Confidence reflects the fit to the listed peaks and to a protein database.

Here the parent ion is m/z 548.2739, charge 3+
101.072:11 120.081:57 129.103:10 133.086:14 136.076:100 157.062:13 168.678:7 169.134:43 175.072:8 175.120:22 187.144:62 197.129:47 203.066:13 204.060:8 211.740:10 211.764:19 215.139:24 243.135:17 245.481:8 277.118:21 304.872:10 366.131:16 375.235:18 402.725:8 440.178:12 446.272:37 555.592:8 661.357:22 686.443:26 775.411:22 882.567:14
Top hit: SDYFELLNSQASIR [99%]
PTMs: none | Precursor error: +0.0 ppm | Explained intensity: 55% | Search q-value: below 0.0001 | Protein: Chromosome partition protein Smc (smc, P51834) | Protein positions: 383-396 | Taxon: Bacillus subtilis | Precursor neutral mass: 1641.800 Da | Residues the ladder does not order: S1-D2, F4-L7, S9-Q10, S12-I13
What each peak is:
101.072 11 Q immonium
120.081 57 F immonium
129.103 10 n/a
133.086 14 n/a
136.076 100 Y immonium
157.062 13 n/a
168.678 7 n/a
169.134 43 n/a
175.072 8 a2
175.120 22 y1
187.144 62 n/a
197.129 47 n/a
203.066 13 b2
204.060 8 n/a
211.740 10 n/a
211.764 19 n/a
215.139 24 internal-EL-CO
243.135 17 internal-EL
245.481 8 n/a
277.118 21 internal-FE
304.872 10 n/a
366.131 16 b3
375.235 18 y3
402.725 8 n/a
440.178 12 n/a
446.272 37 y4
555.592 8 n/a
661.357 22 y6
686.443 26 n/a
775.411 22 y7
882.567 14 n/a

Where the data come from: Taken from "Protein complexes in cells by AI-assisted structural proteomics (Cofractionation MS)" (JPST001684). The sample is from Bacillus subtilis subsp. subtilis str. 168. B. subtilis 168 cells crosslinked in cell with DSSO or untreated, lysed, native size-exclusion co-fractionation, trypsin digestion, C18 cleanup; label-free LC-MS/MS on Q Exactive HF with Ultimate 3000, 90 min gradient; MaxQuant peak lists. Sample details: strain: 168. Proteolysis: trypsin.